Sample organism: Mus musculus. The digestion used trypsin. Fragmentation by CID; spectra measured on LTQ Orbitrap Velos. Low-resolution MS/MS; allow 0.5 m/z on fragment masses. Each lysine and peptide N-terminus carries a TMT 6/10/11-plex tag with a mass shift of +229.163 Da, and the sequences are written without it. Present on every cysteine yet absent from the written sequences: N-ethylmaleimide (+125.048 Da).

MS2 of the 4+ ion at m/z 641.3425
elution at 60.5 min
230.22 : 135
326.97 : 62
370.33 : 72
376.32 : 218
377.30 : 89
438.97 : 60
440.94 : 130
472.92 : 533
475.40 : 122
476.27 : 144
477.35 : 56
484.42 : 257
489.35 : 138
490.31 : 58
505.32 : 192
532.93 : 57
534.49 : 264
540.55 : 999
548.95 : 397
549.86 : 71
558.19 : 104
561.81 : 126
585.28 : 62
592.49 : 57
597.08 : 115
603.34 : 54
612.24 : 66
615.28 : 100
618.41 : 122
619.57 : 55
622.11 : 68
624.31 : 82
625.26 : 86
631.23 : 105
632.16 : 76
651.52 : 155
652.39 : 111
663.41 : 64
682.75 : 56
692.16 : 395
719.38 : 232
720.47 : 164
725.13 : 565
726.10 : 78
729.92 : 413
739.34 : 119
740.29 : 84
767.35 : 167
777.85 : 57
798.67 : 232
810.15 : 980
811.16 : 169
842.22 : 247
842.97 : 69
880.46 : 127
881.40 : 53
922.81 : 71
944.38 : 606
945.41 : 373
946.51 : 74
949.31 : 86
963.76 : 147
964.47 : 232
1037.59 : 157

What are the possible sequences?
  ETSYGLSFFKPQPGNFER	firm, 99%

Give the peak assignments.
472.92: y8++; 561.81: y12+++; 631.23: b9++; 651.52: y9++; 719.38: y6+; 725.13: y10++; 739.34: a5+; 767.35: b5+; 798.67: y11++; 810.15: b10++; 842.22: y12++; 880.46: b6+; 881.40: b6+ isotope; 922.81: b12++; 944.38: y8+; 945.41: y8+ isotope